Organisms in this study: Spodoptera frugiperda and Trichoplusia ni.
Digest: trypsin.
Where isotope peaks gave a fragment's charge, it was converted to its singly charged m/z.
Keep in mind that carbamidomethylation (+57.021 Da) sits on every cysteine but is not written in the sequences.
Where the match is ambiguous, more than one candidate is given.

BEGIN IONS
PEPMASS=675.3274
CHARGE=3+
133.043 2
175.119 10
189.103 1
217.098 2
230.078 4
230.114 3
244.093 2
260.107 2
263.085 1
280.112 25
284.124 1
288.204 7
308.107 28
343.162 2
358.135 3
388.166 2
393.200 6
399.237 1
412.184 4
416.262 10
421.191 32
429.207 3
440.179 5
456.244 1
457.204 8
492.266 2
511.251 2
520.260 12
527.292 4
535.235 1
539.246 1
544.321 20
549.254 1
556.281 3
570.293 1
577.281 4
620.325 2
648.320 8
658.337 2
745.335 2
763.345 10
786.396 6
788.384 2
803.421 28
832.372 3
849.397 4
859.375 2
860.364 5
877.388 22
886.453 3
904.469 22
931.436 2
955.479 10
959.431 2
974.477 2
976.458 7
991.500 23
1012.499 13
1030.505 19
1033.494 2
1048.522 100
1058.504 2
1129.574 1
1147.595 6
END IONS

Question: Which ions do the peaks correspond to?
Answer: 133.043 (a1); 175.119 (y1); 230.078 (int DN); 230.114 (int TQ); 244.093 (int GAD); 260.107 (int QM); 280.112 (a2); 288.204 (y2); 308.107 (b2); 343.162 (int VGAD); 358.135 (int GADN); 388.166 (int QMQ); 393.200 (a3); 399.237 (y3-NH3); 416.262 (y3); 421.191 (b3); 492.266 (a4); 520.260 (b4); 527.292 (y4-NH3); 544.321 (y4); 577.281 (b5); 620.325 (a6); 648.320 (b6); 658.337 (y5-NH3); 745.335 (b7-H2O); 763.345 (b7); 786.396 (y6-NH3); 803.421 (y6); 849.397 (a8); 859.375 (b8-H2O); 860.364 (b8-NH3); 877.388 (b8); 886.453 (y7-H2O); 904.469 (y7); 959.431 (b9-NH3); 974.477 (y8-NH3); 976.458 (b9); 991.500 (y8); 1030.505 (y9-H2O); 1048.522 (y9); 1129.574 (y10-H2O); 1147.595 (y10)

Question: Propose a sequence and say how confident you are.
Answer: CFIVGADNVGSTQMQQIR
Confidence in the match: very high, 99%
Runners-up: none

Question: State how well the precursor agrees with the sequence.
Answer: The expected m/z is 675.3278, making the error -0.6 ppm.

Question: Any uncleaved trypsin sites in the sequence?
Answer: No missed sites.

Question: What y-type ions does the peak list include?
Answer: y1, y2, y3, y4, y6, y7, y8, y9 and y10.

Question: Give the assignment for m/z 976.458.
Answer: m/z 976.458 is b9: the first 9 residues (CFIVGADNV), charge 1+.